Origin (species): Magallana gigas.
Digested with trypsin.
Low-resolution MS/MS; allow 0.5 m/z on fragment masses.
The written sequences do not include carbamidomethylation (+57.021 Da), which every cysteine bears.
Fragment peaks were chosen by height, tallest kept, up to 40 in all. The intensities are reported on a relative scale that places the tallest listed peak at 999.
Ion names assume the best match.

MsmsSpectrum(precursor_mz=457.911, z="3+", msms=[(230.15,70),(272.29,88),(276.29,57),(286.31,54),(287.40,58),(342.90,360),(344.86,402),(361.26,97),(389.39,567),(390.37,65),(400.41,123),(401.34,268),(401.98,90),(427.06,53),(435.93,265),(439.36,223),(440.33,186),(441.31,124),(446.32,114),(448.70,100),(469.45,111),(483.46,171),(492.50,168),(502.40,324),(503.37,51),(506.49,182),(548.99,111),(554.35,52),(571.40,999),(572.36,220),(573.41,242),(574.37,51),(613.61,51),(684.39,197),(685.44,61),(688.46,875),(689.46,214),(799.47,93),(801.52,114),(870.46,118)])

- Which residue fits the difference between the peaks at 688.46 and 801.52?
  Here the gap is 113.06, a match for leucine or isoleucine (L/I) with its residue mass of 113.08.

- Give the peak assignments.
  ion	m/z
y2 +EK	276.29
y3 +I	389.39
y4 +I	502.40
y5 +A	573.41
y5++	287.40
y6 +D	688.46
y6++	344.86
y7 +L	801.52
y7++	401.34
y9++ +PL	506.49
b2 +DN	230.15
b3 +M	361.26
b5 +PL	571.40
b5++	286.31
b6 +L	684.39
b6++	342.90
b7 +D	799.47
b7++	400.41
b8 +A	870.46
b8++	435.93
b9++ +I	492.50
b10++ +I	548.99
b11++ +E	613.61
b5-NH3	554.35
b9-H2O++	483.46
y3 iso1	390.37
y4 iso1	503.37
b5 iso1	572.36
y5 iso1	574.37
b6 iso1	685.44
y6 iso1	689.46

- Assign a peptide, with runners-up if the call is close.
  DNMPLLDAIIEK (prob. 99%)

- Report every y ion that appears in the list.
  y2, y3, y4, y5, y6, y7 and y9.

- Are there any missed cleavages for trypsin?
  No missed cleavages.

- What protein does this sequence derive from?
  Saccharopine dehydrogenase (NAD(+), L-glutamate-forming) (A0A8W8LL21), residues 164 to 175; the same sequence is also encoded elsewhere (other genes: 1).

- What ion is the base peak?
  m/z 571.40 corresponds to b5, i.e. the first 5 residues (DNMPL), charge 1+.